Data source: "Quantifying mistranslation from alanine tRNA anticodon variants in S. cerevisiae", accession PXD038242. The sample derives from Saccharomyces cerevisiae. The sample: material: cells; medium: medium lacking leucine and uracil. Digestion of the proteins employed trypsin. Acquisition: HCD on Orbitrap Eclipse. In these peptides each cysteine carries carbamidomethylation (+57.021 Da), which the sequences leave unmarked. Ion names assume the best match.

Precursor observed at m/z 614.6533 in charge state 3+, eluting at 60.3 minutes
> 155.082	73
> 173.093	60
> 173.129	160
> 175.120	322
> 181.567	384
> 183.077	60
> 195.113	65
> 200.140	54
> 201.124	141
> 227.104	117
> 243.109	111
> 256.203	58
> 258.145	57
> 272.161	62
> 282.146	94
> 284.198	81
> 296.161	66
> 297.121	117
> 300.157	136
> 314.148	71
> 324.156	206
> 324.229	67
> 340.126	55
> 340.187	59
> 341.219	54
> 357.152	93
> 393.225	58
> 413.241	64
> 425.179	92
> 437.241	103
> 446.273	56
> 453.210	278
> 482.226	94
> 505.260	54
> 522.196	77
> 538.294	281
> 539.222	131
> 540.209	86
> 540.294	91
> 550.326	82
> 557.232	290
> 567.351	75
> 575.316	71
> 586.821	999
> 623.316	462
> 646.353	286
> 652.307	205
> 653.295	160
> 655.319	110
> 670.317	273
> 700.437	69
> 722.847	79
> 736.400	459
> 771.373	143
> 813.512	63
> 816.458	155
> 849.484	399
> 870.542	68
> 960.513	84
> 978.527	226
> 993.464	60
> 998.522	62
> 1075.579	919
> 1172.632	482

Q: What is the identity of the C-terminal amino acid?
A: Arginine (R).

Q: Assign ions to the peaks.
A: 175.120 -> y1 +R | 453.210 -> y3 +YD | 623.316 -> y4 +K[+42.0106] | 736.400 -> y5 +L | 849.484 -> y6 +L | 978.527 -> y7 +E | 1075.579 -> y8 +P | 538.294 -> y8²⁺ | 1172.632 -> y9 +P | 586.821 -> y9²⁺ | 557.232 -> b5 | 670.317 -> b6 +I | 993.464 -> b9 +PPE | 960.513 -> y7-H2O | 183.077 -> b2-H2O | 297.121 -> b3-H2O | 425.179 -> b4-H2O | 539.222 -> b5-H2O | 540.209 -> b5-NH3 | 652.307 -> b6-H2O | 653.295 -> b6-NH3 | 173.093 -> a2 | 195.113 -> PP internal | 227.104 -> PE internal | 243.109 -> NQ internal | 256.203 -> LK[+42.0106]-CO internal | 284.198 -> LK[+42.0106] internal | 314.148 -> ANQ internal | 324.156 -> PPE internal | 340.187 -> PEL internal | 357.152 -> NQN internal | 437.241 -> IPPE internal | 550.326 -> PPELL internal

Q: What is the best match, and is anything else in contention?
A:
#1 EANQNIPPELLK[+42.0106]YDR (0.99)

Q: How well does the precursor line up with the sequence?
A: The error is +3.3 ppm, given a calculated m/z of 614.6513.

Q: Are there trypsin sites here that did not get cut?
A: It has none.

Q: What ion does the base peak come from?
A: For m/z 586.821, the assignment is y9²⁺: the last 9 residues (PPELLKYDR), charge 2+.